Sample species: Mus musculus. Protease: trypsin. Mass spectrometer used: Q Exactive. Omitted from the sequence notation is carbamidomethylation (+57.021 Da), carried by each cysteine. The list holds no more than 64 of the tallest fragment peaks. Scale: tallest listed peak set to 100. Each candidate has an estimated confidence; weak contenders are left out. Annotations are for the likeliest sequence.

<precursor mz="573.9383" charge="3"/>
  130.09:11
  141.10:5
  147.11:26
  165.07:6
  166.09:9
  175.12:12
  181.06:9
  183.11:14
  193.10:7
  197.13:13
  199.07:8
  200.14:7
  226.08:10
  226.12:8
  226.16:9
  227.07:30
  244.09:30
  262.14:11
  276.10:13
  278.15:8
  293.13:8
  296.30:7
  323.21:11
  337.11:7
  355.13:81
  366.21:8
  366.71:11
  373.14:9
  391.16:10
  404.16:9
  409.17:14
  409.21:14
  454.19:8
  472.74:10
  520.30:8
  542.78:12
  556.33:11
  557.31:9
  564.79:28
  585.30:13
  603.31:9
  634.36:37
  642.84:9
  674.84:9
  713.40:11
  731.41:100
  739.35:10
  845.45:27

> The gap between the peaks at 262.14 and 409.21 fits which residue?
The observed gap, 147.07, agrees with the residue mass of phenylalanine (F), 147.07.

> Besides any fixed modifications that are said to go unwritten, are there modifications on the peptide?
Yes, the peptide bears oxidation on M5.

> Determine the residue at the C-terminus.
That is lysine (K).

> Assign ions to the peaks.
731.41 y6+ | 355.13 b3-H2O+ | 634.36 y5+ | 227.07 b2-H2O+ | 244.09 int DQ | 845.45 y7+ | 147.11 y1+ | 409.21 y3+ | 276.10 int M(ox)Q | 585.30 int PPKFD | 542.78 y9-NH3++ | 713.40 y6-H2O+ | 262.14 y2+ | 323.21 int PPK | 130.09 y1-NH3+ | 373.14 b3+ | 404.16 int M(ox)QQ | 226.16 int PK | 454.19 b4-H2O+ | 366.21 y6++

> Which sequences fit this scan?
EDQVM(ox)QQNPPKFDK
Confidence: 0.99

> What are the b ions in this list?
b3.

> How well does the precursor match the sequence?
Calculated m/z 573.9384 implies an error of -0.2 ppm.

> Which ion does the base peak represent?
The ion at m/z 731.41 is y6+, corresponding to the last 6 residues (PPKFDK), charge 1+.

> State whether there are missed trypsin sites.
Number missed: 1, directly after K11.